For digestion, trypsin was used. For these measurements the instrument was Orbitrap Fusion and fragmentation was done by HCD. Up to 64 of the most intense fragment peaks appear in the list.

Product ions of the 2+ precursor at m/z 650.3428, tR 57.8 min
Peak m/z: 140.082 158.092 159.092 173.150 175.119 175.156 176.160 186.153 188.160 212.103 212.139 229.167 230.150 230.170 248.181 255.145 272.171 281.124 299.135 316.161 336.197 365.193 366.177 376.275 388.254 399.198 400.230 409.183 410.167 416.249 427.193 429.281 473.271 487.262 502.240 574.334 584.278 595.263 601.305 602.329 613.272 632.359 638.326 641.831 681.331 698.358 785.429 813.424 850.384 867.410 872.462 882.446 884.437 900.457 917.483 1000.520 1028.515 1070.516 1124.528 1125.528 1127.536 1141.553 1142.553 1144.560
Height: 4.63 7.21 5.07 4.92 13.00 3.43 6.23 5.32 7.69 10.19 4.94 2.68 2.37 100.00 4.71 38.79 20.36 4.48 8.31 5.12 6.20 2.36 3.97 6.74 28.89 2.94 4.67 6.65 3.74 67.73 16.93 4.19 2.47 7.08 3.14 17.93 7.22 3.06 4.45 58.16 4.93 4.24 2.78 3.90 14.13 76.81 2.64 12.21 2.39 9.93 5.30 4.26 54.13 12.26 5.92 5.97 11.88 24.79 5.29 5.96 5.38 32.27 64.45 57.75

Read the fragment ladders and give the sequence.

Precursor at m/z 650.3428 and 2+, hence neutral mass 1298.671 Da.

The y-ion series, read from the C-terminus, with a start of 19.018 (water plus a proton):
y1 175.119: +156.101 = R
y2 272.171: +97.052 = P
y3 400.230: +128.059 = Q
y4 487.262: +87.032 = S
y5 601.305: +114.043 = N
y6 698.358: +97.053 = P
y7 884.437: +186.079 = W
Delta (MH+ - last y): 415.24 = W with the terminal +229.16

Here is the b series, read from the N-terminus and starting from a proton (1.007):
b1 416.249: +415.242 = W with the terminal +229.16
b2 602.329: +186.080 = W
b4 813.424: +211.095 = perhaps N + P (order unknown)
b5 900.457: +87.033 = S
b6 1028.515: +128.058 = Q
MH+ minus water minus the last b ion: 253.15 = perhaps P + R (order unknown)

The assignment is [+229.1629]-WWPNSQPR, and calculation gives its mass as 1298.672 Da.

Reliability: 99%
Assigned peaks:
ion	m/z
y1 +R	175.119
y2 +P	272.171
y3 +Q	400.230
y4 +S	487.262
y5 +N	601.305
y6 +P	698.358
y7 +W	884.437
b1 +[+229.1629]-W	416.249
b2 +W	602.329
b4 +PN	813.424
b5 +S	900.457
b6 +Q	1028.515
y1-NH3	158.092
y2-NH3	255.145
y5-NH3	584.278
y6-NH3	681.331
y7-NH3	867.410
b5-H2O	882.446
a1	388.254
a2	574.334
a4	785.429
a5	872.462
a6	1000.520
prec-NH3++	641.831
internal PN	212.103
internal PNS-H2O	281.124
internal PNS	299.135
internal PNSQ	427.193
imm W	159.092
whole tag	230.170